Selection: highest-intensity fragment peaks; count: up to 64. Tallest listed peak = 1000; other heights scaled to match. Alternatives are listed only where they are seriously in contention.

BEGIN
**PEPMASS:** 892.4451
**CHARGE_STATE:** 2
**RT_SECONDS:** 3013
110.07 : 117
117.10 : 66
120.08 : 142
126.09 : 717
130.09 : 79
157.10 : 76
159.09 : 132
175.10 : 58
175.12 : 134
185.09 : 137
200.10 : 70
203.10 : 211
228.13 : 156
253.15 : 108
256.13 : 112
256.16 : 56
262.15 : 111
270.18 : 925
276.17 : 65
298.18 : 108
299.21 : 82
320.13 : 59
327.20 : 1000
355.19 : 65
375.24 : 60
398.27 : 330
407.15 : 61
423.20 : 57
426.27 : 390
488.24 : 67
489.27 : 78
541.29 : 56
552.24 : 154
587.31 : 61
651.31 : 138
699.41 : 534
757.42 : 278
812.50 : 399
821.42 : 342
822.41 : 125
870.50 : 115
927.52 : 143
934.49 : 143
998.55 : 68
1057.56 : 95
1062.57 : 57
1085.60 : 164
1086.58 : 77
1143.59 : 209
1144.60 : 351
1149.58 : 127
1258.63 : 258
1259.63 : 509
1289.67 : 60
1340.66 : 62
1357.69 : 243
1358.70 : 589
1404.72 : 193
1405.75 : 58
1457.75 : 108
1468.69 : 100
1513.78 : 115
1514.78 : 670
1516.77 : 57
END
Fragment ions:
175.12 → y1
276.17 → y2
423.20 → y3
552.24 → y4
651.31 → y5
821.42 → y7
934.49 → y8
1062.57 → y9
1149.58 → y10
1468.69 → y13
203.10 → b2
488.24 → b5
587.31 → y5-CH4SO
757.42 → y7-CH4SO
1085.60 → y10-CH4SO
1404.72 → y13-CH4SO
185.09 → b2-H2O
298.18 → b3-H2O
175.10 → a2
120.08 → imm(F)
Proposed sequence: TTIN(+0.98)GFSQLGLVEM(+15.99)TR - 0.98
PTMs: deamidation on N4 and oxidation on M14
Molecular formula: C76H126N20O27S
Precursor mass error: -3.7 ppm
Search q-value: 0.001
Neutral mass: 1782.876 Da
Residues the ladder does not order: N4-G5, G10-L11

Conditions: Proteins were cut into peptides with trypsin. Which instrument and fragmentation? Q Exactive and HCD.